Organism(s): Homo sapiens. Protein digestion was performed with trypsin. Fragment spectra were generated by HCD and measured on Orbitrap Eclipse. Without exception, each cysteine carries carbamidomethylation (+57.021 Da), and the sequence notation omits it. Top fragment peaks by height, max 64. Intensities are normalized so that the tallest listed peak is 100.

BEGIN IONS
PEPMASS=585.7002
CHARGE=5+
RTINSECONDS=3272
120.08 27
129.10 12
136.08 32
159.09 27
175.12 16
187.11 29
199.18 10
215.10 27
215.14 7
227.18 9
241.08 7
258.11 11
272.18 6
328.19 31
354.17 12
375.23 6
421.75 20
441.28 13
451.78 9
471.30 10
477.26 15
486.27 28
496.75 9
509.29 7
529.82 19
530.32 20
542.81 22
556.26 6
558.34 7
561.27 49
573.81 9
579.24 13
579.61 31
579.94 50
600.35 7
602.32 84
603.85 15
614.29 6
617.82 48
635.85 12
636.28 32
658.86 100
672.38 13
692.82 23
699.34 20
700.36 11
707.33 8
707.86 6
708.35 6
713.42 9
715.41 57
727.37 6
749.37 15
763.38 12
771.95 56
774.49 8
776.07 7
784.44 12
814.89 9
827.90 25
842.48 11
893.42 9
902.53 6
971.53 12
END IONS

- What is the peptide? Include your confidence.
  RPESSAHVQELYQEWLEGINSPKAR - almost certain, 98%

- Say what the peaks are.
  m/z 136.08: imm. Y
m/z 159.09: imm. W
m/z 175.12: y1+
m/z 421.75: y8++
m/z 471.30: y4+
m/z 477.26: y9-H2O++
m/z 486.27: y9++
m/z 496.75: b9++
m/z 542.81: y10++
m/z 558.34: y5+
m/z 561.27: b10++
m/z 614.29: b15+++
m/z 617.82: b11++
m/z 635.85: y11++
m/z 672.38: y6+
m/z 699.34: b12++
m/z 763.38: b13++
m/z 827.90: b14++
m/z 842.48: y8+
m/z 971.53: y9+

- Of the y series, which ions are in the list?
  y1, y4, y5, y6, y8, y9, y10 and y11.